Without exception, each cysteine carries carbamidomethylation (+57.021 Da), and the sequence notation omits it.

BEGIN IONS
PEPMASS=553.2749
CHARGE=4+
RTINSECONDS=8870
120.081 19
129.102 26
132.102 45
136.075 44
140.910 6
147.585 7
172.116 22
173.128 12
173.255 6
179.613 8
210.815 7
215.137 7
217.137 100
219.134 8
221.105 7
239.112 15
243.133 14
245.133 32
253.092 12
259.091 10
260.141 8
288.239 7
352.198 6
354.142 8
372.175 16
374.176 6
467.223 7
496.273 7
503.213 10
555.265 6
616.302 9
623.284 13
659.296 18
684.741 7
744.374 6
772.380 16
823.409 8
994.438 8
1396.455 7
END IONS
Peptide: MLEEIMKYEASILTHDSSI
Probability correct: 0.90
Theoretical neutral mass: 2209.0647 Da
Matched intensity: 69%
Taxon: Homo sapiens
Observed mass: 2209.070 Da
Cleavage: one end was not made by the enzyme
Peak assignments: y(1) (132.102); y(2) (219.134); y(6) (659.296); y(7) (772.380); b(2) (245.133); b(3) (374.176); b(4) (503.213); b(5) (616.302); a(2) (217.137); internal-LT (215.137); internal-TH-H2O (221.105); internal-TH (239.112); internal-LE (243.133); internal-HD (253.092); internal-EE (259.091); internal-MK (260.141); internal-LTH (352.198); internal-THD (354.142); internal-LEE (372.175); internal-LTHD (467.223); immonium Y (136.075)

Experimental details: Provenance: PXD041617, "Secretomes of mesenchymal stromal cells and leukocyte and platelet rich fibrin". The sample analysed here came from Homo sapiens. The digestion used trypsin. Fragmentation by HCD; spectra measured on LTQ Orbitrap Elite.